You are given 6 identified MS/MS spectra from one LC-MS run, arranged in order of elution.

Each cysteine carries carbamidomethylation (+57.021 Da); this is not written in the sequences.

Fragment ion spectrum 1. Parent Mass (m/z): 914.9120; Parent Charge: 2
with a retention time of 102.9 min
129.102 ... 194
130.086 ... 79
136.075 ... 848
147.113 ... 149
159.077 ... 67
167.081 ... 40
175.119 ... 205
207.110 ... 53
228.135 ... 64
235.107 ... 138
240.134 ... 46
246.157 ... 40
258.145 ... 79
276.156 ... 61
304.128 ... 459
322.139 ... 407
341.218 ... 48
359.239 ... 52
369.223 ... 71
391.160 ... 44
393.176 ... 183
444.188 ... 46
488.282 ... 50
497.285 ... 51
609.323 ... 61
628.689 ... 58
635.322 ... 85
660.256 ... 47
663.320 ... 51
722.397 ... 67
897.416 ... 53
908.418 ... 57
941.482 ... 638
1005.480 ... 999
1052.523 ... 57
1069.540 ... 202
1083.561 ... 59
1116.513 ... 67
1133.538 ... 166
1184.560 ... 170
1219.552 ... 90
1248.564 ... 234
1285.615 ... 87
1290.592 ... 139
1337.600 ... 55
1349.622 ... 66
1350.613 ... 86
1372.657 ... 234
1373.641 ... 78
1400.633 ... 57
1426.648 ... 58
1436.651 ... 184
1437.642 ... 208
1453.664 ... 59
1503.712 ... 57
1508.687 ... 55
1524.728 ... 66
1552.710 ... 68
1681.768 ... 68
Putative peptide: ASYASTDQPSWM(ox)ELAR
Conf.: 99%
Lower-ranked matches: -
Modifications: oxidation on M12
Calculated mass: 1827.8098 Da
Matched intensity: 64%
Protein match: CRACD like (CRACDL, A0A1D5Q703)
Explained peaks: 136.075 (Imm-Y); 159.077 (b2); 175.119 (y1); 207.110 (internal YA-CO); 235.107 (internal YA); 246.157 (y2); 304.128 (b3-H2O); 322.139 (b3); 359.239 (y3); 393.176 (b4); 488.282 (y4); 635.322 (y5); 908.418 (y7); 941.482 (y8-CH4SO); 1005.480 (y8); 1069.540 (y9-CH4SO); 1116.513 (y9-NH3); 1133.538 (y9); 1248.564 (y10); 1285.615 (y11-CH4SO); 1349.622 (y11); 1436.651 (y12)

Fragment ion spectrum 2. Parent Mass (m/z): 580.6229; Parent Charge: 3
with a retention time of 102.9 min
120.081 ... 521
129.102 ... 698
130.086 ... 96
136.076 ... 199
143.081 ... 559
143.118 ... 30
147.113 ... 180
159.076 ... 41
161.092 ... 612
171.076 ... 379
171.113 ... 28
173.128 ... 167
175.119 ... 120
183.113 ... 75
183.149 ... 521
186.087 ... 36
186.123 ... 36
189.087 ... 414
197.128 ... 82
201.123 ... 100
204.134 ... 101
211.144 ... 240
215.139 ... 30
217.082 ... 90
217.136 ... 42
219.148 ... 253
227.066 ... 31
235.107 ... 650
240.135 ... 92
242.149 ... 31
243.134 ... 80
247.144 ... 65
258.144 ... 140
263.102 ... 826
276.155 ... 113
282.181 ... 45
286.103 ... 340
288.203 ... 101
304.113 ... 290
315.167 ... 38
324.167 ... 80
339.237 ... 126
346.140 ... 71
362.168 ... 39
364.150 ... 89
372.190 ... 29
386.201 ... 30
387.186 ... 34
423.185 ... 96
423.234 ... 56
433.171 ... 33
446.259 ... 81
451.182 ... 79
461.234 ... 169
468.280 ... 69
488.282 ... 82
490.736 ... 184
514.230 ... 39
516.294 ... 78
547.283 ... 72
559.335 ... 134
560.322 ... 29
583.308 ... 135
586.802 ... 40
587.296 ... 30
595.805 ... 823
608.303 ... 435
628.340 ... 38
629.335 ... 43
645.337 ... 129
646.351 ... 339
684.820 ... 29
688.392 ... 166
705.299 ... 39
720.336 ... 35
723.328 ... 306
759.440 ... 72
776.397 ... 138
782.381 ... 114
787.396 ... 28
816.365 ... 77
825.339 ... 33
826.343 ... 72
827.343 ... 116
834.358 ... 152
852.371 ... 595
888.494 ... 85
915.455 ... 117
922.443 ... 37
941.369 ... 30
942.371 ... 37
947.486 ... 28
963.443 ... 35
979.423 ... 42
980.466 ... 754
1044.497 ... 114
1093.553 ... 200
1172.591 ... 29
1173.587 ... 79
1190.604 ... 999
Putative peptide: STDFVPIKEDFGQEK
Conf.: 99%
Lower-ranked matches: -
Modifications: none
Calculated mass: 1738.8414 Da
Matched intensity: 74%
Explained peaks: 120.081 (Imm-F); 129.102 (y1-H2O); 130.086 (y1-NH3); 147.113 (y1); 161.092 (a2); 171.076 (b2-H2O); 183.149 (internal PI-CO); 186.087 (internal GQ); 189.087 (b2); 197.128 (internal VP); 211.144 (internal PI); 217.082 (internal TD); 219.148 (internal FV-CO); 235.107 (internal DF-CO); 247.144 (internal FV); 258.144 (y2-H2O); 263.102 (internal DF); 276.155 (y2); 286.103 (b3-H2O); 304.113 (b3); 339.237 (internal PIK); 346.140 (internal TDF-H2O); 362.168 (y6(2+)); 364.150 (internal TDF); 386.201 (y3-H2O); 387.186 (y3-NH3); 423.185 (a4); 433.171 (b4-H2O); 451.182 (b4); 461.234 (y4); 468.280 (internal PIKE); 490.736 (y8(2+)); 547.283 (y9(2+)); 583.308 (internal PIKED); 586.802 (y10-H2O(2+)); 587.296 (y10-NH3(2+)); 595.805 (y10(2+)); 608.303 (y5); 645.337 (y11(2+)); 723.328 (y6); 834.358 (y7-H2O); 852.371 (y7); 963.443 (y8-NH3); 980.466 (y8); 1093.553 (y9); 1172.591 (y10-H2O); 1173.587 (y10-NH3); 1190.604 (y10)

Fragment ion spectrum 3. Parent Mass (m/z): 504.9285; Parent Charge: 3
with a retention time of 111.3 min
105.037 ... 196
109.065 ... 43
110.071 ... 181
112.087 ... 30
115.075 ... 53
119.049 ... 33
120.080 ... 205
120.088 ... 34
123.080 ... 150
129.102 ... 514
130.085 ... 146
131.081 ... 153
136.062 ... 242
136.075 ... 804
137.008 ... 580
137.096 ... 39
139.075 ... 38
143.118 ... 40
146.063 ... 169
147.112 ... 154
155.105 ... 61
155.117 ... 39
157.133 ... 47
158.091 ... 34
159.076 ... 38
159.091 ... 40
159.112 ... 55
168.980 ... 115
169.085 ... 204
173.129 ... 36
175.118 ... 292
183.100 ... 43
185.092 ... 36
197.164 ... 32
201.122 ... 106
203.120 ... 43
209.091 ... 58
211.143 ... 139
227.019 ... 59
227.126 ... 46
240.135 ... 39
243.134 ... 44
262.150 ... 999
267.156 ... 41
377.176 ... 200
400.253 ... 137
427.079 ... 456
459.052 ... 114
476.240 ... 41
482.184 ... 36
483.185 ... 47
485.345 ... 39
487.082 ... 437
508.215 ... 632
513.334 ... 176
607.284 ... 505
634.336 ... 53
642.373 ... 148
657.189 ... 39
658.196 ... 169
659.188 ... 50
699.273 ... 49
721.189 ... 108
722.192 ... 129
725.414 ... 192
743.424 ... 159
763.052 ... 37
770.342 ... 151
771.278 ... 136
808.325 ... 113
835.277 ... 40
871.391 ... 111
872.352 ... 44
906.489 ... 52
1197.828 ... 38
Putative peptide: KSAIIETYVMDSR
Conf.: 99%
Lower-ranked matches: -
Modifications: none
Calculated mass: 1511.7654 Da
Matched intensity: 44%
Explained peaks: 112.087 (Imm-R-NH3); 131.081 (internal SA-CO); 136.075 (Imm-Y); 158.091 (y1-NH3); 159.076 (internal SA); 175.118 (y1); 243.134 (internal IE); 262.150 (y2); 377.176 (y3); 400.253 (b4); 485.345 (a5); 508.215 (y4); 513.334 (b5); 607.284 (y5); 642.373 (b6); 725.414 (b7-H2O); 743.424 (b7); 770.342 (y6); 871.391 (y7); 906.489 (b8)

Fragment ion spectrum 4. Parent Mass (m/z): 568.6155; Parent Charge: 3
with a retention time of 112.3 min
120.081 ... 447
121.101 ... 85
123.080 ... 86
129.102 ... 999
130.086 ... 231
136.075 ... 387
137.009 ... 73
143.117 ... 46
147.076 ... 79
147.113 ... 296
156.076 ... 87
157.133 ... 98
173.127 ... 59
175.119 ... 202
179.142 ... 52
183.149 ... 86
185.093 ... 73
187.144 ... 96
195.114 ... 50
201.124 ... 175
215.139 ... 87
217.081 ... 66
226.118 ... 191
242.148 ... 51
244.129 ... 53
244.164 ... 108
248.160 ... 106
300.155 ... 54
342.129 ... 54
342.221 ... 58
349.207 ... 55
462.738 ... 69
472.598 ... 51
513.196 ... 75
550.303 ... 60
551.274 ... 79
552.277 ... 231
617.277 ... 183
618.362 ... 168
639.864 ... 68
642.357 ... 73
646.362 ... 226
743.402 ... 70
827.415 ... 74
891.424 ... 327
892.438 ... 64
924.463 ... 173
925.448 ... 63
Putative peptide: KYPYPMPPLPDEEK
Conf.: 90%
Lower-ranked matches: -
Modifications: none
Calculated mass: 1702.8276 Da
Matched intensity: 41%
Explained peaks: 129.102 (y1-H2O); 130.086 (y1-NH3); 136.075 (Imm-Y); 147.113 (y1); 195.114 (b3(2+)); 342.129 (internal PDE); 462.738 (y8(2+)); 552.277 (b4); 617.277 (y5); 827.415 (y7); 924.463 (y8)

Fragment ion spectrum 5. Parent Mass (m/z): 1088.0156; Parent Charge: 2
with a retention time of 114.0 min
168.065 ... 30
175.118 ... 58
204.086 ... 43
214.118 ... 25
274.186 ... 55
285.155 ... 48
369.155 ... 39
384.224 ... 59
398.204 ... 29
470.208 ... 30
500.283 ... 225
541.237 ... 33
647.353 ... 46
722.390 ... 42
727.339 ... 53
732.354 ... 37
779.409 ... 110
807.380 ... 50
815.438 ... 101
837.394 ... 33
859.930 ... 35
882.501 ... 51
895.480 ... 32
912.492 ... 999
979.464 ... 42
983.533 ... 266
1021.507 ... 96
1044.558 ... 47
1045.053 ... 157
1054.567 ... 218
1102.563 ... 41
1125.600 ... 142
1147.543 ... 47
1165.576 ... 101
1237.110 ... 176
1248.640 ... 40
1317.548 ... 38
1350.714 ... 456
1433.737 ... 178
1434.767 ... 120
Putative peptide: SVATGPMT(ph)PQAAAPPAFPEVR
Conf.: 98%
Lower-ranked matches: -
Modifications: phosphorylation on T8
Calculated mass: 2174.0231 Da
Matched intensity: 67%
Protein match: G protein-regulated inducer of neurite outgrowth 1 (GPRIN1, H9FPJ5)
Explained peaks: 175.118 (y1); 214.118 (internal AAA); 274.186 (y2); 398.204 (b5-H2O); 500.283 (y4); 647.353 (y5); 727.339 (b8-H3PO4); 815.438 (y7); 859.930 (y17-H3PO4(2+)); 912.492 (y8); 983.533 (y9); 1054.567 (y10); 1125.600 (y11); 1165.576 (b13-H3PO4); 1350.714 (y13); 1433.737 (y14-H3PO4)

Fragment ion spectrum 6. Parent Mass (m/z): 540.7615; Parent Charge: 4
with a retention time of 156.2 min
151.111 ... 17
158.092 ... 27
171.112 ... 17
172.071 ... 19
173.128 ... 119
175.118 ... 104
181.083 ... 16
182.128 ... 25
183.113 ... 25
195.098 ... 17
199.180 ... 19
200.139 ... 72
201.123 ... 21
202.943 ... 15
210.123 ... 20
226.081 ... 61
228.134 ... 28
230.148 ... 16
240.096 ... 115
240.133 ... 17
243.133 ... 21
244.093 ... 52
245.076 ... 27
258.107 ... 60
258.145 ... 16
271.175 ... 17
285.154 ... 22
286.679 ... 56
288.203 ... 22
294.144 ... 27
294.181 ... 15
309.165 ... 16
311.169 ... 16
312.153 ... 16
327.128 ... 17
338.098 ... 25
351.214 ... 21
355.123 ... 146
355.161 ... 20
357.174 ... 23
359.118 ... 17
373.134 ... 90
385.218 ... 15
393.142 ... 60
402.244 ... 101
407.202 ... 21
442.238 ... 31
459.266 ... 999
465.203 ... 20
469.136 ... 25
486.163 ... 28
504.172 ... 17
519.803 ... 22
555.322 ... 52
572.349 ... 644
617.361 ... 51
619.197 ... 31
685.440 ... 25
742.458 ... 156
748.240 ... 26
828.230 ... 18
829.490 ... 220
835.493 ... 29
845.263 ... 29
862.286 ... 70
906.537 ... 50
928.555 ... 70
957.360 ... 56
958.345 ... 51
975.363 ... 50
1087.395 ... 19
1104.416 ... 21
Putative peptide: ENEMDENLEQVSGIIGNLR
Conf.: 99%
Lower-ranked matches: -
Modifications: none
Calculated mass: 2159.0165 Da
Matched intensity: 83%
Explained peaks: 158.092 (y1-NH3); 171.112 (internal GI); 172.071 (internal GN); 175.118 (y1); 200.139 (internal NL-CO); 226.081 (b2-H2O); 228.134 (internal NL); 240.096 (internal EQ-H2O); 240.133 (internal SGI-H2O); 243.133 (internal LE); 244.093 (b2); 245.076 (internal DE); 258.107 (internal EQ); 258.145 (internal SGI); 271.175 (y2-NH3); 285.154 (internal IGN); 286.679 (y5(2+)); 288.203 (y2); 355.123 (b3-H2O); 357.174 (internal ENL); 359.118 (internal DEN); 373.134 (b3); 385.218 (y3-NH3); 402.244 (y3); 442.238 (y4-NH3); 459.266 (y4); 486.163 (b4-H2O); 504.172 (b4); 519.803 (y10-H2O(2+)); 555.322 (y5-NH3); 572.349 (y5); 619.197 (b5); 685.440 (y6); 742.458 (y7); 748.240 (b6); 829.490 (y8); 845.263 (b7-NH3); 862.286 (b7); 928.555 (y9); 957.360 (b8-H2O); 958.345 (b8-NH3); 975.363 (b8); 1087.395 (b9-NH3); 1104.416 (b9)

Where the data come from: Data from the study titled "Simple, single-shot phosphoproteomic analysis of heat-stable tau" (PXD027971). Species listed for the study: Macaca mulatta and Rattus norvegicus. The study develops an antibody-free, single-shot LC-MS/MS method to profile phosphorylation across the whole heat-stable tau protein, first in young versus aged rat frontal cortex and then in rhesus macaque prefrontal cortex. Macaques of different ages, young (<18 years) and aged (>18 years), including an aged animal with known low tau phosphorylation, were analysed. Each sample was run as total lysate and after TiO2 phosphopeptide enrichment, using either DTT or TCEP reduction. The sample: material: dorsolateral prefrontal cortex; time: 15.5 years of age; age group: young; extract: heat-stable fraction, total lysate (unenriched). Proteolysis was carried out with trypsin. Acquisition instrument: Q Exactive.